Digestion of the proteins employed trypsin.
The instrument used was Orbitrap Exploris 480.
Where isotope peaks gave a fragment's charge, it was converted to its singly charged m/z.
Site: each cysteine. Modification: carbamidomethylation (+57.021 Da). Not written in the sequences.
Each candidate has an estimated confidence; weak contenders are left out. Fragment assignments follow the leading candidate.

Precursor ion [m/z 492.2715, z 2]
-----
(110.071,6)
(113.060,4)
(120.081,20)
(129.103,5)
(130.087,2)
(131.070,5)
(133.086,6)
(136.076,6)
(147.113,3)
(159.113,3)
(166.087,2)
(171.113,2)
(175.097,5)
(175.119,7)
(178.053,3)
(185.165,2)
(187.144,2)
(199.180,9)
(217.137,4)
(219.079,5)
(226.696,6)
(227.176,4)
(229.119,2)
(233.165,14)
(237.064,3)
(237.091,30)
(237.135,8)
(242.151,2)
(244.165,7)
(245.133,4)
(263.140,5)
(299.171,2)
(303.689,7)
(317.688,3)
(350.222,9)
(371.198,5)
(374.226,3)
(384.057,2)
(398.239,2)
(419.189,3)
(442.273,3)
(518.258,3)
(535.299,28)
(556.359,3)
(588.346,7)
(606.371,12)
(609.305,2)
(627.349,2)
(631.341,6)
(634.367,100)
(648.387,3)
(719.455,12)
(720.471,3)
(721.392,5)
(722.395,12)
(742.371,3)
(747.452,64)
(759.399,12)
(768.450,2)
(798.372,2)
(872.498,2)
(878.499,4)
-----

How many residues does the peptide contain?
It has 9 residues.

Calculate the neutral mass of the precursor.
The calculation (m/z − 1.00728) × 2 returns 982.528 Da.

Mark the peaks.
{"237.09": "y2 +MS", "237.14": "b2 +VH", "350.22": "b3 +I", "535.30": "b5 +GQ", "634.37": "b6 +V", "317.69": "b6++", "747.45": "b7 +I", "374.23": "b7++", "878.50": "b8 +M", "219.08": "y2-H2O", "606.37": "a6", "719.46": "a7", "171.11": "internal IG", "217.14": "internal IM-CO", "245.13": "internal IM", "299.17": "internal IGQ", "398.24": "internal IGQV", "110.07": "H immonium"}

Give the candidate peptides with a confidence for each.
1. VHIGQVIMS, probability 98%

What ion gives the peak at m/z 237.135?
That's b2 at m/z 237.135, in other words the first 2 residues (VH), charge 1+.

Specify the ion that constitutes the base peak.
The signal at m/z 634.367 corresponds to b6, namely the first 6 residues (VHIGQV), charge 1+.

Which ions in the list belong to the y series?
y2.

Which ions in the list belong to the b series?
b2, b3, b5, b6, b7 and b8.